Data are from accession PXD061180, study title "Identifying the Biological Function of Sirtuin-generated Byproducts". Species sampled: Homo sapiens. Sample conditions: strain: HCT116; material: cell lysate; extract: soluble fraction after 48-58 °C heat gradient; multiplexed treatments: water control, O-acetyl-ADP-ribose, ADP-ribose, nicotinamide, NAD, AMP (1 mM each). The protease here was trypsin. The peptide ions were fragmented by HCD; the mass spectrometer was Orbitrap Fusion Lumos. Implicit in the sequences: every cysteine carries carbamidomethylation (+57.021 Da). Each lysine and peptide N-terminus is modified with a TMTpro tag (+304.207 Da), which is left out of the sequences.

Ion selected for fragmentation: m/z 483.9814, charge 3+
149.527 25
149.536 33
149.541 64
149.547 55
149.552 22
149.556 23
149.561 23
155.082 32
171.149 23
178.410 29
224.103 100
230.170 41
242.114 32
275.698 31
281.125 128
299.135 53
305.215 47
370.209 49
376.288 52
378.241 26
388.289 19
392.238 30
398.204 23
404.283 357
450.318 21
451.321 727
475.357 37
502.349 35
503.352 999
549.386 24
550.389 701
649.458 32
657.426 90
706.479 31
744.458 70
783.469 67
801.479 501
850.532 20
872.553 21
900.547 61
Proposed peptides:
1. VVPGSGVVK, 99%
PTMs: only the fixed ones | Formula: C54[13C]14H118N12[15N]4O17 | Mass error: +0.8 ppm | Explained intensity: 86% | Bonds covered: 8 of 8 | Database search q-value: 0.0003 | Species: Homo sapiens | Measured neutral mass: 1448.922 Da | Peptide ends: one end was not made by the enzyme | Residues the ladder does not order: none
Interpreted peaks:
* 503.352 = b2
* 451.321 = y1
* 550.389 = y2
* 801.479 = b6
* 404.283 = b1
* 224.103 = int. PGS-H2O
* 657.426 = b4
* 744.458 = b5
* 783.469 = b6-H2O
* 900.547 = b7
* 299.135 = int. PGSG
* 376.288 = a1
* 305.215 = cleaved tag
* 475.357 = a2
* 155.082 = int. PG
* 649.458 = y3
* 242.114 = int. PGS
* 275.698 = y2++
* 706.479 = y4
* 398.204 = int. PGSGV
* 872.553 = a7
* 850.532 = y6